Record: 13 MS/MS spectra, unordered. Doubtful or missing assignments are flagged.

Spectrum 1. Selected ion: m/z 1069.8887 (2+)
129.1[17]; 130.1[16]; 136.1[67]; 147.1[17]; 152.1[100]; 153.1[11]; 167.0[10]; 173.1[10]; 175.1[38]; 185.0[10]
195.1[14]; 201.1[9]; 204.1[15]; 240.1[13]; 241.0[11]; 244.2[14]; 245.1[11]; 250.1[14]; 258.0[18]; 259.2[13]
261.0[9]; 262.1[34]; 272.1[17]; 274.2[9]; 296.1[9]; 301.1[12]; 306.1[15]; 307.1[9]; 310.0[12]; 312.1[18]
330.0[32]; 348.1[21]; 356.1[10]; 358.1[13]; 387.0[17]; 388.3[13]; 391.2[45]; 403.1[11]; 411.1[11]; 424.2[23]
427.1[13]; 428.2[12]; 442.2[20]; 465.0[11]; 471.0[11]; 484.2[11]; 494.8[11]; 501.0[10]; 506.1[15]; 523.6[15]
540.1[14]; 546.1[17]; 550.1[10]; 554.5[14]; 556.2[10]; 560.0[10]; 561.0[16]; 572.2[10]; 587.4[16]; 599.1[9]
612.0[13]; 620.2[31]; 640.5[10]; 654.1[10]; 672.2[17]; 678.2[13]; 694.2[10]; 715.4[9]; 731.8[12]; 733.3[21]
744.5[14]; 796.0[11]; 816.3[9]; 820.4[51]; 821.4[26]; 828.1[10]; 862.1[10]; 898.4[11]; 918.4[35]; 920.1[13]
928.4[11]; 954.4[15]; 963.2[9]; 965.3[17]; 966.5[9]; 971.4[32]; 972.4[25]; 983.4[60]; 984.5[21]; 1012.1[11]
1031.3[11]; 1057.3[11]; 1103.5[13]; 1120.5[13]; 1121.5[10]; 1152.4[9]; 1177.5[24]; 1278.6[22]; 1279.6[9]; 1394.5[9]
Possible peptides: no confident match

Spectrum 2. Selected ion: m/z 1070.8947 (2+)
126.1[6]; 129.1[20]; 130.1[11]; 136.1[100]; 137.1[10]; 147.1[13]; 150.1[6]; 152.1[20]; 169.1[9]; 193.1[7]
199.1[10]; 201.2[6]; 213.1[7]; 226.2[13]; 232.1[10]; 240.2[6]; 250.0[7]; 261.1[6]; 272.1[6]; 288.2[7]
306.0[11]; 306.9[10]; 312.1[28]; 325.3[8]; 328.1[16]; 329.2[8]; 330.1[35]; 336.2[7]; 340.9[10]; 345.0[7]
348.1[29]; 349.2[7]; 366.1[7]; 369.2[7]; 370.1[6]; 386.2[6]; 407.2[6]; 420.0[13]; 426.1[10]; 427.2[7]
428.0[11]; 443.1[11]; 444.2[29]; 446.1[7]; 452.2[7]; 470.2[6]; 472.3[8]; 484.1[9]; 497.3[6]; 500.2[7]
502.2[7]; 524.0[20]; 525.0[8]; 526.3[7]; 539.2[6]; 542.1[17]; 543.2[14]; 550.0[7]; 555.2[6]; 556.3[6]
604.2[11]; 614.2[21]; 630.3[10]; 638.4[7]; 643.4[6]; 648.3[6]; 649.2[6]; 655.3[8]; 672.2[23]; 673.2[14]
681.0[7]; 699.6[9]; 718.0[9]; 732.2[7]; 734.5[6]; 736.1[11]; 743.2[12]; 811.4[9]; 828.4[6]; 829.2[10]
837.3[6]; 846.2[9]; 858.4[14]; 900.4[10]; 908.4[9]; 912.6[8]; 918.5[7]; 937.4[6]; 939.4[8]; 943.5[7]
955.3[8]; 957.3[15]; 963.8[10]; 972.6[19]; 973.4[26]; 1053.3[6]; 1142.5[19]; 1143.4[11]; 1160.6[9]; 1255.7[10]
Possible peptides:
1) ESEDNDLGKES[Phospho]EGEDS[Phospho]LK (toss-up)
2) ES[Phospho]EDNDLGKESEGEDS[Phospho]LK (toss-up)
Species: Mus musculus
Identified fragments (first sequence): y4-H3PO4 (444.2), b6-H2O (672.2), y1-H2O (129.1), y4 (542.1), b3-H2O (328.1), y1 (147.1), b4-H2O (443.1), b2-H2O (199.1), y6-H3PO4 (630.3)

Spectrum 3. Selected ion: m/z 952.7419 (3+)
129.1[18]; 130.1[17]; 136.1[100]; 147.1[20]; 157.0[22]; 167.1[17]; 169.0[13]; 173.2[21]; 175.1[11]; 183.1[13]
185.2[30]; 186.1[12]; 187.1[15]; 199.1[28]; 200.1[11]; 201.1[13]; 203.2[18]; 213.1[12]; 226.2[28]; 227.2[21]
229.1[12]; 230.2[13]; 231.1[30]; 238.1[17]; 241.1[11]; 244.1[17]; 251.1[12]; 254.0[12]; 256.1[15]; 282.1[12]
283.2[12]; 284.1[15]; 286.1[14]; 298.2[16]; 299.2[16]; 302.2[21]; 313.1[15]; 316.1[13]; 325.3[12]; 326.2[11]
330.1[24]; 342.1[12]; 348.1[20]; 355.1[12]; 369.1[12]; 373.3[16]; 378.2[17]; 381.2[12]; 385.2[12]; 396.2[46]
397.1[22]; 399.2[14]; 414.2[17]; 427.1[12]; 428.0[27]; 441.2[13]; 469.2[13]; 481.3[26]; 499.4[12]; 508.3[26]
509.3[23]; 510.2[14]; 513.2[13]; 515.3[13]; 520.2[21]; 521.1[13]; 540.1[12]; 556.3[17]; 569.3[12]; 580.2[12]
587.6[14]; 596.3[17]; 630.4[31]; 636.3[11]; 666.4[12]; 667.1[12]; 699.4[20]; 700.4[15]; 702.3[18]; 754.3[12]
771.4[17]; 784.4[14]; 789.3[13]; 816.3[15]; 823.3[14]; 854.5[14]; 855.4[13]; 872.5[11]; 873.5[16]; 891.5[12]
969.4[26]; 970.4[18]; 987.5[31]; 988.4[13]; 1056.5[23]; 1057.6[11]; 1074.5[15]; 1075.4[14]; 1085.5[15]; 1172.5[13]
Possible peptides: none found

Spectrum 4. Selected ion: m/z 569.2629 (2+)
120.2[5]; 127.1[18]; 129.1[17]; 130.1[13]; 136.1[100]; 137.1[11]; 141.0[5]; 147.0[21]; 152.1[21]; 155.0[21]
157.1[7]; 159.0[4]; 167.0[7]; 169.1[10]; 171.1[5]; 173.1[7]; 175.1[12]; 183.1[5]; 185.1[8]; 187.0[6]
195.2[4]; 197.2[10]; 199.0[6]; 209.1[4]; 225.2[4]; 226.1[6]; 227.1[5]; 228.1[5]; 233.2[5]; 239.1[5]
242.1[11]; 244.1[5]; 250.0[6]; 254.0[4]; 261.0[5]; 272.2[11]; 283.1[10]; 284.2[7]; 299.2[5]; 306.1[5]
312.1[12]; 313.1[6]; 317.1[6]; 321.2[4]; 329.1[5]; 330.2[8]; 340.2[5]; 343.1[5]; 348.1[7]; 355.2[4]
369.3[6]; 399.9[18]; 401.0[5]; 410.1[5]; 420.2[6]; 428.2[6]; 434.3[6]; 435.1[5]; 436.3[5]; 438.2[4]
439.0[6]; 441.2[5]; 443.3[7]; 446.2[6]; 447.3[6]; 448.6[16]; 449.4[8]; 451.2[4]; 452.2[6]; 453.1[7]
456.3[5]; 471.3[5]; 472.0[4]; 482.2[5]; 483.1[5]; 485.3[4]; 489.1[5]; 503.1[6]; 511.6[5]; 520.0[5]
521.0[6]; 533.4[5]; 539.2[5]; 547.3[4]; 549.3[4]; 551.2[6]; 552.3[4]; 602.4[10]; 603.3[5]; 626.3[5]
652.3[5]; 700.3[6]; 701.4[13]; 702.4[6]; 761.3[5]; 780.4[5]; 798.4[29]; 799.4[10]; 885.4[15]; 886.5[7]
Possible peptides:
1) GPSPVS[Phospho]SEGIK (very likely)
2) GPSPVSS[Phospho]EGIK (long shot)
Molecular formula: C45H77N12O20P
Bonds covered: 7 of 10
Species: Mus musculus
Identified fragments (first sequence): y8-H3PO4 (798.4), y1 (147.0), b2 (155.0), a2 (127.1), y1-H2O (129.1), y8++ (448.6), y9-H3PO4 (885.4), y7-H3PO4 (701.4), b3 (242.1), y6-H3PO4 (602.4), y9-H3PO4 iso1 (886.5), y7-H3PO4 iso1 (702.4), y6 (700.3), y4 (446.2), y3 (317.1), b5-H2O (420.2), y5 (533.4), b9-H3PO4 (780.4), y6-H3PO4 iso1 (603.3), b5 (438.2), b4-H2O (321.2)

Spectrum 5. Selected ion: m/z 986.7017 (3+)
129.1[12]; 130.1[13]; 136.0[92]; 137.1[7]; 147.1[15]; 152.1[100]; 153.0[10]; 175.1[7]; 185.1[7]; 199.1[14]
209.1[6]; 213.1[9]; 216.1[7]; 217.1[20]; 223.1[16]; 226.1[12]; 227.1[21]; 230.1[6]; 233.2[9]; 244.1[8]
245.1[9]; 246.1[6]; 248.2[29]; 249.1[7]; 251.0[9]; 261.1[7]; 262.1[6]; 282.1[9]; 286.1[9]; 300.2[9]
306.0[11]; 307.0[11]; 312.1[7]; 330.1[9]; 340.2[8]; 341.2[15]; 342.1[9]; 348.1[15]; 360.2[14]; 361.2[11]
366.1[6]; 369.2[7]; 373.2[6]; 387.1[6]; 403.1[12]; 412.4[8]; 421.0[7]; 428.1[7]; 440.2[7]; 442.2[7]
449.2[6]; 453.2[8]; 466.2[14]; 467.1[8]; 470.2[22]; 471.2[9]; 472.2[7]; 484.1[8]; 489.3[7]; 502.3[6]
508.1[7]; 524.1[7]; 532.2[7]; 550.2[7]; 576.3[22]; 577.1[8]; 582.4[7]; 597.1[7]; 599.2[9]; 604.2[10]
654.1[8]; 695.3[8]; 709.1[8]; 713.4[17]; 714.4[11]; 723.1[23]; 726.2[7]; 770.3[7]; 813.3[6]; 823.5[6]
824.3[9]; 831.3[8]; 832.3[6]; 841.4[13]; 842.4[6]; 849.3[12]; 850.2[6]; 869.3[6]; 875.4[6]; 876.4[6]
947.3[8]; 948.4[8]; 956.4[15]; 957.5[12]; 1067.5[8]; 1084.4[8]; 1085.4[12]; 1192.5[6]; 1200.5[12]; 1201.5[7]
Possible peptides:
1) YSDTT[Phospho]DS[Phospho]DPENEPFDEDQHSQITK (toss-up)
2) YSDT[Phospho]TDS[Phospho]DPENEPFDEDQHSQITK (long shot)
3) YS[Phospho]DTTDS[Phospho]DPENEPFDEDQHSQITK (long shot)
Species: Mus musculus
Identified fragments (first sequence): immonium Y (136.0), y2 (248.2), y12++ (723.1), y5 (576.3), y6 (713.4), a2 (223.1), b3-H2O (348.1), y1 (147.1), y8 (956.4), y1-NH3 (130.1), y7 (841.4), y1-H2O (129.1), y9 (1085.4), y10 (1200.5), b2 (251.0), b2-H2O (233.2), b8-H3PO4 (947.3), y9-H2O (1067.5), y5 iso1 (577.1), y4 (489.3), y10 iso1 (1201.5), b5-H3PO4 (550.2), b3 (366.1), b4-H2O (449.2), y7 iso1 (842.4), y7-H2O (823.5), y2-H2O (230.1)

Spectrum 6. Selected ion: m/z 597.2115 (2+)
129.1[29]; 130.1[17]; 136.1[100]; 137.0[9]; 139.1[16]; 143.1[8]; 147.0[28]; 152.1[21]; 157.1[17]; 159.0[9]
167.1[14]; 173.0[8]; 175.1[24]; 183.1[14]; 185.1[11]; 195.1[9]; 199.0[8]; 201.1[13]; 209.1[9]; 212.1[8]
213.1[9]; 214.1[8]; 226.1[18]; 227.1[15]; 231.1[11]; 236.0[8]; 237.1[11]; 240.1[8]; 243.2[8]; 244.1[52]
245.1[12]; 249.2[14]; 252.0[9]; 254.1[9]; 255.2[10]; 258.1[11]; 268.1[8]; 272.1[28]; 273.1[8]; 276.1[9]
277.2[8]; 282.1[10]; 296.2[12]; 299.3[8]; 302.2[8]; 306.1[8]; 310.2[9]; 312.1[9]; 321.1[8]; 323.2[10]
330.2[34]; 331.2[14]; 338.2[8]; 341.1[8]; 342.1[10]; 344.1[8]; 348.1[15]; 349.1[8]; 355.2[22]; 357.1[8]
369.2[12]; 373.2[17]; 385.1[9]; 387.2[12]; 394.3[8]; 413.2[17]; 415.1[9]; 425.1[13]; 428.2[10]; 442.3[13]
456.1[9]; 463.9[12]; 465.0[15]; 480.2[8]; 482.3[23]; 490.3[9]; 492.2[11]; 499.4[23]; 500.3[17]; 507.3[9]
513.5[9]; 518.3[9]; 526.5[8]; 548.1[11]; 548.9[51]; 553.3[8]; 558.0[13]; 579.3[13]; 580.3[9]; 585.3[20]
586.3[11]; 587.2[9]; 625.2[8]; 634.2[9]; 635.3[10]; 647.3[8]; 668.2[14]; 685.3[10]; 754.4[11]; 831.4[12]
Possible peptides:
1) S[Phospho]PYT[Phospho]PDEPK (near certain)
Molecular formula: C46H70N10O23P2
Bonds covered: 5 of 8
Species: Mus musculus
Identified fragments: immonium Y (136.1), y2 (244.1), b3-H3PO4 (330.2), y1-H2O (129.1), y1 (147.0), y5 (585.3), y3 (373.2), b2-H3PO4 (167.1), y7-H3PO4 (831.4), a2 (237.1), b3 (428.2)

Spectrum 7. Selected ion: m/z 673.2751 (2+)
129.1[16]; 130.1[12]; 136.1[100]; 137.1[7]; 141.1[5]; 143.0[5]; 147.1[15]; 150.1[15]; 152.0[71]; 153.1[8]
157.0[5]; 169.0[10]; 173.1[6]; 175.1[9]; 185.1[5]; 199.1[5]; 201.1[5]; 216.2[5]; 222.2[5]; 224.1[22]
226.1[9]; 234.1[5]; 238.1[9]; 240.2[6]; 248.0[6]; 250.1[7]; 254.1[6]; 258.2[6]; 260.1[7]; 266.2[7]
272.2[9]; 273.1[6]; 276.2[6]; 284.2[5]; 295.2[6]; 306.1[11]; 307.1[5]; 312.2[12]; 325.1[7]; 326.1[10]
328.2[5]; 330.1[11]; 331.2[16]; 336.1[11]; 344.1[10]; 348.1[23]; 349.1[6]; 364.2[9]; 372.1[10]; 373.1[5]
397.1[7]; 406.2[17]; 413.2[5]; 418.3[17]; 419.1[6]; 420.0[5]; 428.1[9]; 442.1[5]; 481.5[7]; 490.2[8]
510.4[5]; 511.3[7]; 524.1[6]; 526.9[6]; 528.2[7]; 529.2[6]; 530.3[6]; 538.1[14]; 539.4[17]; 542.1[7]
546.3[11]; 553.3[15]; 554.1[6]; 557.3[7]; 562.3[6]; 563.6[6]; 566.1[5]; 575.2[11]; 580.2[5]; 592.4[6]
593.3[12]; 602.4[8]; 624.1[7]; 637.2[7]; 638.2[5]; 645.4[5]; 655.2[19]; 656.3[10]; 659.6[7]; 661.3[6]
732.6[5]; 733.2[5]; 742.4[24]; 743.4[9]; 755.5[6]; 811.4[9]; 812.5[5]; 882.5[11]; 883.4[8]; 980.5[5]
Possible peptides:
1) ST[Phospho]PAS[Phospho]PVQSPSK (likely)
2) S[Phospho]TPAS[Phospho]PVQSPSK (long shot)
Species: Mus musculus
Identified fragments (first sequence): y7 (742.4), b3-H2O (348.1), y8-H3PO4++ (406.2), y10++ (539.4), y4 (418.3), y1-H2O (129.1), y3 (331.2), y1 (147.1), y9-H3PO4 (882.5), y5 (546.3), y7 iso1 (743.4), y8-H3PO4 (811.4), y9-H3PO4 iso1 (883.4), y6 (645.4), y8-H3PO4 iso1 (812.5), y2-H2O (216.2), y2 (234.1), y9 (980.5)

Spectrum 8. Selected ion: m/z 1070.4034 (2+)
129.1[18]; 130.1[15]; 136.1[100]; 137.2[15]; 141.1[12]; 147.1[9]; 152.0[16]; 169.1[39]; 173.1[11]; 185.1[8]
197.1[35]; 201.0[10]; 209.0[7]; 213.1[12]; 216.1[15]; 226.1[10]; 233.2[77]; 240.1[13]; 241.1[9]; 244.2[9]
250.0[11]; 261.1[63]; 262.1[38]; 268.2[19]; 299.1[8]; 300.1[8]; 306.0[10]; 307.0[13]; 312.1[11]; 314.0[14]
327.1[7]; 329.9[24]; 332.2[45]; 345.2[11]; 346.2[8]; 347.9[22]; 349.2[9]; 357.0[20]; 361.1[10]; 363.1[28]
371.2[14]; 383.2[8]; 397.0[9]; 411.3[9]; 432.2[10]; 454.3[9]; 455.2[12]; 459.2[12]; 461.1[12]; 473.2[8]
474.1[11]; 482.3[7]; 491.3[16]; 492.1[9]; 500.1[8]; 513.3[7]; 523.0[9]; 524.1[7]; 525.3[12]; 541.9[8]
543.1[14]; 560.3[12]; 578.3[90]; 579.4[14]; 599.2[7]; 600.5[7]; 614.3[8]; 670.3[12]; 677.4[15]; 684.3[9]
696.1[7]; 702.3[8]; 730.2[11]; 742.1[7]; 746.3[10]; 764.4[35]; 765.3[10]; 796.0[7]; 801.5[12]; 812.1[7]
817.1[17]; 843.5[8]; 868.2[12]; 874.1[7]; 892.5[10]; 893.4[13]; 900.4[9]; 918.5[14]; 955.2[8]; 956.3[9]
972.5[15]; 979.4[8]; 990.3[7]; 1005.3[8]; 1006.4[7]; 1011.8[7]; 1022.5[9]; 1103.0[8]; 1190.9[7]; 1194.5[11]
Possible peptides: not identified

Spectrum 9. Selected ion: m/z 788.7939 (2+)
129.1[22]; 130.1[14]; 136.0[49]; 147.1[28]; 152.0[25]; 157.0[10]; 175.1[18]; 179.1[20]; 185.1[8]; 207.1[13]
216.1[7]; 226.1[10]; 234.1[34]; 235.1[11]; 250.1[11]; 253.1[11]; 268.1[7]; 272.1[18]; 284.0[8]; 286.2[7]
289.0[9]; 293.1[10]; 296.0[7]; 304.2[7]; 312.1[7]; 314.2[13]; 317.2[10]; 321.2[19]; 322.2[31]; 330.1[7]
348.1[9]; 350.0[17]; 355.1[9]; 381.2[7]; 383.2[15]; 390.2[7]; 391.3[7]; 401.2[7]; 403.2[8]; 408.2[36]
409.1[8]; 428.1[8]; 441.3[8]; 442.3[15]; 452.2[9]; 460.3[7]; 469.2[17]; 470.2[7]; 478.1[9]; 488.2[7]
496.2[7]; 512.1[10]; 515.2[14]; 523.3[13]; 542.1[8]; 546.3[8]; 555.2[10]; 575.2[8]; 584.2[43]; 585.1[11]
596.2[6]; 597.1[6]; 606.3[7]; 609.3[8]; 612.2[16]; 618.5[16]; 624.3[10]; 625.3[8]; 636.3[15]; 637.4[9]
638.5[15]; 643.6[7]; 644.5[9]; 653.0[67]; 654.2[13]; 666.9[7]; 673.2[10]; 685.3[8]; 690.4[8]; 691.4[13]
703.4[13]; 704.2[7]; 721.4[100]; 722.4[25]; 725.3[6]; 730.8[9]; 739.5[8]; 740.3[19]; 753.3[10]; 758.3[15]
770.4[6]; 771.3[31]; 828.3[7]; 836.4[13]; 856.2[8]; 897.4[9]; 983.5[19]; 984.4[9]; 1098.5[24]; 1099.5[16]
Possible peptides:
1) SSS[Phospho]HDFDPTDSSSK (likely)
2) SS[Phospho]SHDFDPTDSSSK (long shot)
3) S[Phospho]SSHDFDPTDSSSK (long shot)
Species: Mus musculus
Identified fragments (first sequence): y7 (721.4), y12-H3PO4++ (653.0), y4 (408.2), y2 (234.1), a2 or y1 (147.1), y7 iso1 (722.4), y10 (1098.5), y1-H2O (129.1), y9 (983.5), y3 (321.2), b2 (175.1), y11++ (618.5), y10 iso1 (1099.5), b7-H3PO4 (758.3), y8 (836.4), a3 (314.2), y7-H2O (703.4), y5 (523.3), y6 (624.3), b2-H2O (157.0), y9 iso1 (984.4), y4 iso1 (409.1), b7 (856.2), b13-H3PO4++ (666.9), y6-H2O (606.3), y3-NH3 (304.2), b5-H3PO4 (496.2), b4-H3PO4 (381.2), y2-H2O (216.1), a7 (828.3), y4-H2O (390.2)

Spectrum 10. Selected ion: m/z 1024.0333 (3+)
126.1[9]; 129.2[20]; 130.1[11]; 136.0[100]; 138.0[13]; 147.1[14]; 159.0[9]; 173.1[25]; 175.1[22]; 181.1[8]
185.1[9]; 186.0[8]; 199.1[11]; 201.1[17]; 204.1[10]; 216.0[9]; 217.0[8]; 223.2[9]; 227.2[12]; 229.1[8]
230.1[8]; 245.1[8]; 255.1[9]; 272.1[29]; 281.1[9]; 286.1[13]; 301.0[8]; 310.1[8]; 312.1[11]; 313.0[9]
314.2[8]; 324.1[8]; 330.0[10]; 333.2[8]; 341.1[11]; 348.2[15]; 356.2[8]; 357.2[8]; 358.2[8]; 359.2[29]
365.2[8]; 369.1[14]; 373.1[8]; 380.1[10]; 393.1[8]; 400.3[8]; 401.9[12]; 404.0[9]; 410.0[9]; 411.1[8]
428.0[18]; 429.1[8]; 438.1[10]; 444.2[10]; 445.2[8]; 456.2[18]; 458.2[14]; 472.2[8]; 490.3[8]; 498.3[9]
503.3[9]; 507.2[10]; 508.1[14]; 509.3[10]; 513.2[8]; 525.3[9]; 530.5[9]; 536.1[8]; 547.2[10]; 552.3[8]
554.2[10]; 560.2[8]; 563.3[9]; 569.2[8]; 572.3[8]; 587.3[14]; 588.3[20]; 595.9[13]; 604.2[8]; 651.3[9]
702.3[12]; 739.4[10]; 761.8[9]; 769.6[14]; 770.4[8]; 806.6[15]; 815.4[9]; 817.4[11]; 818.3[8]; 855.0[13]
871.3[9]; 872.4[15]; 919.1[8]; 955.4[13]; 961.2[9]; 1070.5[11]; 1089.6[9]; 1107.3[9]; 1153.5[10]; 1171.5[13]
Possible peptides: unassigned

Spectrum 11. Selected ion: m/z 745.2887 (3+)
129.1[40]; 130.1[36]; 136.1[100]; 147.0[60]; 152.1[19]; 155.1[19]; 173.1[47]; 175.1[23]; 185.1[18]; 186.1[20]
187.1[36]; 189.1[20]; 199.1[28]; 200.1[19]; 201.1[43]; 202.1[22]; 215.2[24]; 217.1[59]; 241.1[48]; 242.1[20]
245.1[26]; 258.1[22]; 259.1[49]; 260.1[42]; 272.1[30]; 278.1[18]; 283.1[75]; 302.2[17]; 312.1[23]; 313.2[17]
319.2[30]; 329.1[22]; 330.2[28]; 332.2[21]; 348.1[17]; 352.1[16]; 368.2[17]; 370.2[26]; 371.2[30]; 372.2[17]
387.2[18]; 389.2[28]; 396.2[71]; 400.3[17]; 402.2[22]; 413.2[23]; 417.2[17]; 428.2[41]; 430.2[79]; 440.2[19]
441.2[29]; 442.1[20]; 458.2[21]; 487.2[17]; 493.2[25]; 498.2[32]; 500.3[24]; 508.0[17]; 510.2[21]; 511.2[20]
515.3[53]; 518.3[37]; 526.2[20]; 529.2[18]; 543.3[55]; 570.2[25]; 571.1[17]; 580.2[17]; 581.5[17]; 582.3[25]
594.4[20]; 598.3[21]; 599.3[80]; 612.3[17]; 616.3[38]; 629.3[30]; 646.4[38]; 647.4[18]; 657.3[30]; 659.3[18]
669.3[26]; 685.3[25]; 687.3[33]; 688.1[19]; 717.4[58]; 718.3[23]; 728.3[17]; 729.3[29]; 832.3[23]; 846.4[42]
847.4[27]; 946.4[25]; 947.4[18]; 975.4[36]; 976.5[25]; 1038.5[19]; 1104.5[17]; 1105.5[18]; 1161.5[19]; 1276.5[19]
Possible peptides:
1) AES[Phospho]SDSGAESEEEEAQEELK (toss-up)
2) AESS[Phospho]DSGAESEEEEAQEELK (long shot)
3) AESSDS[Phospho]GAESEEEEAQEELK (long shot)
4) AESSDSGAES[Phospho]EEEEAQEELK (long shot)
Species: Mus musculus
Identified fragments (first sequence): y1 (147.0), y6 (717.4), a2 (173.1), b2 (201.1), y7 (846.4), y2 (260.1), y1-H2O (129.1), b7-H3PO4 (616.3), y5 (646.4), y4 (518.3), y8 (975.4), b8-H3PO4 (687.3), y3-H2O (371.2), y5-NH3 (629.3), y3 (389.2), y7 iso1 (847.4), y8 iso1 (976.5), b5 (570.2), y4-H2O (500.3), y6 iso1 (718.3), b8-H3PO4 iso1 (688.1), y5 iso1 (647.4), b12-H3PO4++ (581.5), y9 (1104.5)

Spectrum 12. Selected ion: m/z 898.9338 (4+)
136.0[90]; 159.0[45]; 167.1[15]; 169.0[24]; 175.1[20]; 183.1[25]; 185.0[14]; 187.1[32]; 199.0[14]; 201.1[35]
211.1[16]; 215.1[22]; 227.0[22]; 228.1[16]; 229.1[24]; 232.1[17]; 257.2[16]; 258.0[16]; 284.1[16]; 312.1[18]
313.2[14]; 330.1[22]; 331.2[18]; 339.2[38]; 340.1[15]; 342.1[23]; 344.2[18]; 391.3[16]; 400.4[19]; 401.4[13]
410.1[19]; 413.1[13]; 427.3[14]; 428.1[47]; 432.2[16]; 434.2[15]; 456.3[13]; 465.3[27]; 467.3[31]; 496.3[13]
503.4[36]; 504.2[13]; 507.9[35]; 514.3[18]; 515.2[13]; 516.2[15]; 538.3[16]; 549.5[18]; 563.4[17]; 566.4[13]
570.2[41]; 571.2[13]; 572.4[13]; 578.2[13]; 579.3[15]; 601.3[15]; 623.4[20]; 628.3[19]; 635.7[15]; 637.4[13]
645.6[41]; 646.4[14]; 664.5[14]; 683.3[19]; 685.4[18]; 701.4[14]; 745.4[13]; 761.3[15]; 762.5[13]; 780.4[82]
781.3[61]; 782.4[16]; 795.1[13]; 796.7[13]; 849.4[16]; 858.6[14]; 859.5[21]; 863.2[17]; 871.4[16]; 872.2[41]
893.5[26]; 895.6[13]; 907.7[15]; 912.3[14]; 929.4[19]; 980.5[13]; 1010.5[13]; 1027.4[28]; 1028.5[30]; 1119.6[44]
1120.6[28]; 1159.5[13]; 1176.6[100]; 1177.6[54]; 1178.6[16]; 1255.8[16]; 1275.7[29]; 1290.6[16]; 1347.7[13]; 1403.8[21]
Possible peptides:
1) VS[Phospho]PPAS[Phospho]PTLDVELGAGEAPLQGAVGPELPLGGSHGR (likely)
2) VSPPAS[Phospho]PT[Phospho]LDVELGAGEAPLQGAVGPELPLGGSHGR (long shot)
Species: Mus musculus
Identified fragments (first sequence): y12 (1176.6), y8 (780.4), y12 iso1 (1177.6), y11 (1119.6), y6 (570.2), y13 (1275.7), b10-H3PO4 (1027.4), y9 (893.5), b2-H3PO4 (169.0), y7++ (342.1), y2-NH3 (215.1), y15 (1403.8), y1 (175.1), y7 (683.3), y2 (232.1), y5++ (257.2), y18++ (871.4), b6-H3PO4 (601.3), b5-H3PO4 (434.2), y3++ (185.0), b9-H3PO4 (912.3), y6 iso1 (571.2), y4 (456.3)

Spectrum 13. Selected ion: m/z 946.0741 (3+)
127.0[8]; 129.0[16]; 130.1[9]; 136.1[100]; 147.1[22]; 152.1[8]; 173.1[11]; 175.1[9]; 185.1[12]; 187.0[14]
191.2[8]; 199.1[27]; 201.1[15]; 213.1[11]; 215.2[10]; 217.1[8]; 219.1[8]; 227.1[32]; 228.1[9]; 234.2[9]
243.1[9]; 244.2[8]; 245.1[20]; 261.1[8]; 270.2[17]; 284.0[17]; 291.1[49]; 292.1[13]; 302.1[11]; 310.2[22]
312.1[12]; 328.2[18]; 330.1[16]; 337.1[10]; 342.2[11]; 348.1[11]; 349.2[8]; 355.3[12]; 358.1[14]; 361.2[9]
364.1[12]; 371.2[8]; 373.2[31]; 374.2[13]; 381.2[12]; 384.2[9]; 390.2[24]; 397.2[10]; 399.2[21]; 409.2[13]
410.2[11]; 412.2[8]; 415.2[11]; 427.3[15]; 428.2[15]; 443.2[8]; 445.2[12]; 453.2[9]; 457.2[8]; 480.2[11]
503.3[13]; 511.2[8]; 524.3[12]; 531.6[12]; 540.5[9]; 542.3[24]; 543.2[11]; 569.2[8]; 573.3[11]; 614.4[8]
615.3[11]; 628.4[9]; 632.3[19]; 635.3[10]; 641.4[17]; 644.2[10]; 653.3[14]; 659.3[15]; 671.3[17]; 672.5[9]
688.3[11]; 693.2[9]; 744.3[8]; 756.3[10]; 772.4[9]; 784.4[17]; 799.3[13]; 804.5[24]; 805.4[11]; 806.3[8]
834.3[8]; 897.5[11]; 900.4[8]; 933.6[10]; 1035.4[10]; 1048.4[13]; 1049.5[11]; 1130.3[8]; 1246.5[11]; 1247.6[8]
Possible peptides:
1) MSYPETVDEILDVS[Phospho]EDEGDELVGSK (toss-up)
2) MSYPET[Phospho]VDEILDVSEDEGDELVGSK (long shot)
3) MS[Phospho]YPETVDEILDVSEDEGDELVGSK (long shot)
Species: Mus musculus
Identified fragments (first sequence): immonium Y (136.1), y3 (291.1), y4-NH3 (373.2), y8 (804.5), y4 (390.2), y1 (147.1), y6 (632.3), y1-H2O (129.0), y10 (1048.4), y5 (503.3), b3-H2O (364.1), y12-H3PO4 (1246.5), y6-NH3 (615.3), y10 iso1 (1049.5), y8 iso1 (805.4), y9 (933.6), y2 (234.2), b2 (219.1), y2-NH3 (217.1), y12-H3PO4 iso1 (1247.6)

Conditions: Source species: Mus musculus. Run on Orbitrap Fusion Lumos. Expect fragment mass errors of up to 0.5 m/z.